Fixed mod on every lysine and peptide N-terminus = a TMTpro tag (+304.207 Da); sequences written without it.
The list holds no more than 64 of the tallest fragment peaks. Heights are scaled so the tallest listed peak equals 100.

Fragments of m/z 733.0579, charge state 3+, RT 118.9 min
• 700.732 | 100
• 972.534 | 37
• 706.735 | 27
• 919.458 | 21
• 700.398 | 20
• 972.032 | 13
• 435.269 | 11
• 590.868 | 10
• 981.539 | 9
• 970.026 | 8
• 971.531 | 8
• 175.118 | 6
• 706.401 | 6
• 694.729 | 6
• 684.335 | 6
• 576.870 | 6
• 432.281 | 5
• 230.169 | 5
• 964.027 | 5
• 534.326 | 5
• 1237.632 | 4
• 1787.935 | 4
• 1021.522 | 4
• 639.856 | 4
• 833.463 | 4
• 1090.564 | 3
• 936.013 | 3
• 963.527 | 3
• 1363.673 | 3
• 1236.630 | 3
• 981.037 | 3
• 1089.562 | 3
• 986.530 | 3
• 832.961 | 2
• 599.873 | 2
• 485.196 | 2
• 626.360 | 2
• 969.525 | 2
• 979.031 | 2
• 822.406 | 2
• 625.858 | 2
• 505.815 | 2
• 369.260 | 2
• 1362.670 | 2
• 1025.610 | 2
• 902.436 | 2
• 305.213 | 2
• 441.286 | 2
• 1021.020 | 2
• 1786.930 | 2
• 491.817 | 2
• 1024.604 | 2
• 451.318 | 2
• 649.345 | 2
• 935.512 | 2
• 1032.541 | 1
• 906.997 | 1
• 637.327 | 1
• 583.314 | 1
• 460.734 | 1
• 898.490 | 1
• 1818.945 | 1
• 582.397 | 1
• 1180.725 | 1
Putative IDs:
* KGS(ph)FGLPGQSDFLR [0.98]
Formula: C84[13C]14H156N21[15N]4O29P
Error: -3.2 ppm
Explained intensity: 30%
Measured neutral mass: 2196.152 Da
Residues whose order the peaks leave open: G2-S3, G8-Q9, S10-D11, F12-L13
Annotation: 175.12 [y1]; 305.21 [intact tag]; 369.26 [b1^2+]; 432.28 [b3-H3PO4^2+]; 435.27 [y3]; 485.20 [int. PGQSD]; 505.82 [b4-H3PO4^2+]; 534.33 [b5-H3PO4^2+]; 583.31 [b5^2+]; 590.87 [b6-H3PO4^2+]; 637.33 [y5]; 639.86 [b6^2+]; 700.40 [precursor-H3PO4^3+]; 822.41 [y7]; 832.96 [b11-H3PO4^2+]; 833.46 [b11-H3PO4^2+ 13C]; 902.44 [y8-NH3]; 919.46 [y8]; 1032.54 [y9]; 1089.56 [y10]; 1090.56 [y10 13C]; 1180.73 [b6-H3PO4]; 1236.63 [y11]; 1237.63 [y11 13C]; 1362.67 [y13-H3PO4]; 1363.67 [y13-H3PO4 13C]

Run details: Sample conditions: fraction: 7. The proteins had been digested by trypsin. Ions fragmented via HCD.